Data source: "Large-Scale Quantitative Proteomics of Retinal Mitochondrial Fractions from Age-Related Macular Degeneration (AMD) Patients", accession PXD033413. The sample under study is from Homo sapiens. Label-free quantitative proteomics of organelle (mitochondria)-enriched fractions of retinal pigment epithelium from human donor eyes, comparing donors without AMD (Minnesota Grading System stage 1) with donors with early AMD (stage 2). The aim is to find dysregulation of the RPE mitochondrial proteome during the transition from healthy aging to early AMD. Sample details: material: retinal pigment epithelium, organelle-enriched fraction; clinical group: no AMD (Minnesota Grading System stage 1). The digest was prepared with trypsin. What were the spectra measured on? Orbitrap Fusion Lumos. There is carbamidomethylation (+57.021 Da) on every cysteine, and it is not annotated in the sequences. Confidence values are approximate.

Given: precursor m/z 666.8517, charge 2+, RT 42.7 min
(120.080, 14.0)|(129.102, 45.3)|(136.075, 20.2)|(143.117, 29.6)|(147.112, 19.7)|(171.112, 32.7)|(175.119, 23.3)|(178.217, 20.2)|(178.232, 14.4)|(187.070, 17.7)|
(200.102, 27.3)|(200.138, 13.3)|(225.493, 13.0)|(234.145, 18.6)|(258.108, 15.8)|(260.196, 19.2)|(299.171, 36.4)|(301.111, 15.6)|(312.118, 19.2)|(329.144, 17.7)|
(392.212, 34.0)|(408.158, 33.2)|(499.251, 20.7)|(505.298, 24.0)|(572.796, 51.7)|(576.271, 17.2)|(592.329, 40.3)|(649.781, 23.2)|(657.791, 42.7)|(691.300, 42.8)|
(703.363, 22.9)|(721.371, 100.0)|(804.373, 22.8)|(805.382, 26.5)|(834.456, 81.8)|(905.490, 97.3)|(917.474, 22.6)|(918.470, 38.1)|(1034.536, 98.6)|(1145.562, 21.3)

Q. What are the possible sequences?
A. VAQEAIESLSASK (confident)

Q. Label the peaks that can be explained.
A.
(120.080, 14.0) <none>|(129.102, 45.3) <y1-18>|(136.075, 20.2) <none>|(143.117, 29.6) <a2>|(147.112, 19.7) <y1>|(171.112, 32.7) <b2>|(175.119, 23.3) <none>|(178.217, 20.2) <none>|(178.232, 14.4) <none>|(187.070, 17.7) <none>|
(200.102, 27.3) <internal AQ>|(200.138, 13.3) <none>|(225.493, 13.0) <none>|(234.145, 18.6) <y2>|(258.108, 15.8) <internal QE>|(260.196, 19.2) <none>|(299.171, 36.4) <b3>|(301.111, 15.6) <none>|(312.118, 19.2) <none>|(329.144, 17.7) <internal AQE>|
(392.212, 34.0) <y4>|(408.158, 33.2) <none>|(499.251, 20.7) <b5>|(505.298, 24.0) <y5>|(572.796, 51.7) <y11-18^2>|(576.271, 17.2) <none>|(592.329, 40.3) <y6>|(649.781, 23.2) <none>|(657.791, 42.7) <none>|(691.300, 42.8) <none>|
(703.363, 22.9) <y7-18>|(721.371, 100.0) <y7>|(804.373, 22.8) <none>|(805.382, 26.5) <none>|(834.456, 81.8) <y8>|(905.490, 97.3) <y9>|(917.474, 22.6) <none>|(918.470, 38.1) <none>|(1034.536, 98.6) <y10>|(1145.562, 21.3) <y11-17>

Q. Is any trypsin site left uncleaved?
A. Missed cleavages: none.